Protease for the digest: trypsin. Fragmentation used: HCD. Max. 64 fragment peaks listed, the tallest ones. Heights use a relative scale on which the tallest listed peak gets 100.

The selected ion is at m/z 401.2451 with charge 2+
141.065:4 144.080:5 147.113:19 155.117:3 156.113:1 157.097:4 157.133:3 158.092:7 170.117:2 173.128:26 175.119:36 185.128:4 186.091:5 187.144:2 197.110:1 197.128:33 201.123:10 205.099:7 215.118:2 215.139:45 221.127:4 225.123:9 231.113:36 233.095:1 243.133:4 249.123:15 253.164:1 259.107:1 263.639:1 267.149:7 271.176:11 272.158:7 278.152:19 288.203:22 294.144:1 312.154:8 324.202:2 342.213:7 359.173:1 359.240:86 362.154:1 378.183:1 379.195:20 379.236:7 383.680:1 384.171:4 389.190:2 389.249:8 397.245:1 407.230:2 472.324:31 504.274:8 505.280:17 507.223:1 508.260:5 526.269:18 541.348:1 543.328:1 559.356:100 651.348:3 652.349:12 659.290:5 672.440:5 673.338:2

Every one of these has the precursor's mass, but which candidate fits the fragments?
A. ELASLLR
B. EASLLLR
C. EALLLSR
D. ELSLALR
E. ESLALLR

It is D, ELSLALR.

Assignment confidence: secure
Fragment matches:
175.119: y1
288.203: y2
359.240: y3
472.324: y4
559.356: y5
672.440: y6
243.133: b2
158.092: y1-NH3
271.176: y2-NH3
342.213: y3-NH3
541.348: y5-H2O
225.123: b2-H2O
312.154: b3-H2O
215.139: a2
157.133: LA-CO internal
173.128: LS-CO internal
185.128: LA internal
201.123: LS internal
272.158: SLA internal